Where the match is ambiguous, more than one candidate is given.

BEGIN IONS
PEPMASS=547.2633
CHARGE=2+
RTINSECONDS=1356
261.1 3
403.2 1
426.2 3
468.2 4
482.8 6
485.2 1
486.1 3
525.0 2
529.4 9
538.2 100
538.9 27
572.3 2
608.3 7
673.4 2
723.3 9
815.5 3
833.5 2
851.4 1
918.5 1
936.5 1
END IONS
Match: ELKN[Deamidated]TMDGGK [very strong]
PTMs: deamidation on N4
Share of listed intensity explained: 74%
Bond coverage: 5 of 9
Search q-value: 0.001
Protein's organism: Nephila pilipes
Neutral mass: 1092.512 Da
Stretches of unproven order: T5-D7, G8-K10
Peaks accounted for:
mz,ion
538.2,precursor-H2O^2
723.3,y7
608.3,y6
482.8,y9^2
468.2,b4-H2O
426.2,y8^2
486.1,b4
261.1,y3
815.5,b7-H2O
851.4,y8

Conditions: Sample organism: Nephila pilipes. Conditions of this sample: material: dragline silk. Proteolysis: trypsin. Acquisition instrument: LTQ Orbitrap. Fragment m/z values are accurate only to about 0.5.